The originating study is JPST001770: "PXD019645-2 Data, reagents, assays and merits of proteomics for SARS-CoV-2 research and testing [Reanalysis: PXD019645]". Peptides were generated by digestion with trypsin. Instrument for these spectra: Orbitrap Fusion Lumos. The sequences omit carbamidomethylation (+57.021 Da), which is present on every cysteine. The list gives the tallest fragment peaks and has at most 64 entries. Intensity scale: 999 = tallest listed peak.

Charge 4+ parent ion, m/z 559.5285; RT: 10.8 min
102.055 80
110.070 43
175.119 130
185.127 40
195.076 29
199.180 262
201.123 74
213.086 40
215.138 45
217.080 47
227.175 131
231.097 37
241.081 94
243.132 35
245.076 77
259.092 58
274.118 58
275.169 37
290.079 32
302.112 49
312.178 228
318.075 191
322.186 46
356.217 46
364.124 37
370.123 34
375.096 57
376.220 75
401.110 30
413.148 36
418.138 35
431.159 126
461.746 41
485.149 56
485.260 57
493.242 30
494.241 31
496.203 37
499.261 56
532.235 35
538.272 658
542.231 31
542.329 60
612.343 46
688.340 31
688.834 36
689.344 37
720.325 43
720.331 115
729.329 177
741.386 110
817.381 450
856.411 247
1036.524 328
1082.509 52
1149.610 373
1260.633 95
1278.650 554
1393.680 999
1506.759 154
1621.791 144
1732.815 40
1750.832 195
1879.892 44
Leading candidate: LLEEEDLDELNIRDPEHR 99%
Modified residues: none; Formula: C94H151N27O36; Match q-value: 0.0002; Measured neutral mass: 2234.085 Da
Ions assigned:
  102.055 Imm-E
  110.070 Imm-H
  175.119 y1
  199.180 a2
  213.086 internal-DP
  215.138 internal-LE-CO
  217.080 internal-ED-CO
  227.175 b2
  231.097 internal-EE-CO
  241.081 internal-EE-H2O
  243.132 internal-LE
  245.076 internal-ED
  259.092 internal-EE
  312.178 y2
  356.217 b3
  461.746 y7++
  485.260 b4
  499.261 internal-NIRD
  538.272 y4
  688.340 y11-H2O++
  688.834 y11-NH3++
  729.329 b6
  1036.524 y8
  1149.610 y9
  1260.633 y10-H2O
  1278.650 y10
  1393.680 y11
  1506.759 y12
  1621.791 y13
  1732.815 y14-H2O
  1750.832 y14